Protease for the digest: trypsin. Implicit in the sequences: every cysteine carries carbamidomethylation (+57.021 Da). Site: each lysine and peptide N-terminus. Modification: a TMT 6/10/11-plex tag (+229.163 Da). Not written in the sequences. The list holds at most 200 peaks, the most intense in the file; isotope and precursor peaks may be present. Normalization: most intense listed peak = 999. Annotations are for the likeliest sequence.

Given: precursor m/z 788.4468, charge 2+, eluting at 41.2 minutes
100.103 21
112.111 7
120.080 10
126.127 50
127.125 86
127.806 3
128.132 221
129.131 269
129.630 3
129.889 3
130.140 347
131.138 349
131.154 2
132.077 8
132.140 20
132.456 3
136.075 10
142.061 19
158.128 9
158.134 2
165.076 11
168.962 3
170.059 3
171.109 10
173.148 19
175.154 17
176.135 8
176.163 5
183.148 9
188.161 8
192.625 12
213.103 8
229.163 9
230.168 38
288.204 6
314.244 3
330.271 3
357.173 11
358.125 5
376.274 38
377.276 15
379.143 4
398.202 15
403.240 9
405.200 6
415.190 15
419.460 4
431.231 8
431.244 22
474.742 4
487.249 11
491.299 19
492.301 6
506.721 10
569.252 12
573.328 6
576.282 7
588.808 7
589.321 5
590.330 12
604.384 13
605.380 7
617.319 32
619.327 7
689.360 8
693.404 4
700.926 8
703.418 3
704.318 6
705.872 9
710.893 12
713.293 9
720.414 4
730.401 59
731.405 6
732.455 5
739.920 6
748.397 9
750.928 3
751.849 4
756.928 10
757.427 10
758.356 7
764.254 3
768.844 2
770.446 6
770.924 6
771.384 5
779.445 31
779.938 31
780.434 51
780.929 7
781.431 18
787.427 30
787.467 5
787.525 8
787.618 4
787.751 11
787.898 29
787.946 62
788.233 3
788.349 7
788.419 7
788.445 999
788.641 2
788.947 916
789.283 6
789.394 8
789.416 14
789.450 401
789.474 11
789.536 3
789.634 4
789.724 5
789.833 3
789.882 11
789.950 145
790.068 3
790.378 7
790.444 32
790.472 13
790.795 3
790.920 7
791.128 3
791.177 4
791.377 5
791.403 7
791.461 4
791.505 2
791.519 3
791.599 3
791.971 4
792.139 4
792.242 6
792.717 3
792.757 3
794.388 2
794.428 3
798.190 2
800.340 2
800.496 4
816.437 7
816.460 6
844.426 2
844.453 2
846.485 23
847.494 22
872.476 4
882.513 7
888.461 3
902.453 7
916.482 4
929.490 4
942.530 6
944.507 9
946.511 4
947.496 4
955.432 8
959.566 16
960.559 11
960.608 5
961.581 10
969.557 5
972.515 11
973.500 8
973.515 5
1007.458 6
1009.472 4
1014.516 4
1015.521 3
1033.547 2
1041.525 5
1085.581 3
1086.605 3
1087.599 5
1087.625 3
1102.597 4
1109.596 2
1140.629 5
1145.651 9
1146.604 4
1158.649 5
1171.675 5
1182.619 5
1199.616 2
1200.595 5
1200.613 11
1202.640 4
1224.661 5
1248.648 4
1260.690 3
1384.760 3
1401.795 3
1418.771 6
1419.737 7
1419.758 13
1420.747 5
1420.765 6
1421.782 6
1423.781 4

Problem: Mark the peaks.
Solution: 126.127 is tag reporter, 127.125 is tag reporter, 128.132 is tag reporter, 129.131 is tag reporter, 130.140 is tag reporter, 131.138 is tag reporter, 132.140 is tag reporter M+1, 230.168 is cleaved tag, 357.173 is internal-QLD, 376.274 is y1, 377.276 is y1 M+1, 431.244 is b2, 491.299 is y2, 492.301 is y2 M+1, 573.328 is y8++, 589.321 is a3, 604.384 is y3, 617.319 is b3, 730.401 is b4, 731.405 is b4 M+1, 779.445 is precursor-H2O++, 788.445 is precursor++, 788.947 is precursor++ M+1, 844.453 is b6, 846.485 is y6, 847.494 is y6 M+1, 942.530 is y7-NH3, 944.507 is a7, 959.566 is y7, 972.515 is b7, 973.515 is b7 M+1, 1085.581 is b8, 1145.651 is y8, 1182.619 is b9-H2O, 1200.613 is b9

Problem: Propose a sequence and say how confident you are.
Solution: {"SNWLGGQLDK": "firm"}

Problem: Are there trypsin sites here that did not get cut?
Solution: No, none.

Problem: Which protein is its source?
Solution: Methyltransf_25 domain-containing protein (HaLaN_02809, A0A699YF08, Haematococcus lacustris), residues 142 to 151 (shared; other genes: 1).

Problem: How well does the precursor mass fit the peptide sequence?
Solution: The theoretical m/z is 788.4484, which gives an error of -2.0 ppm.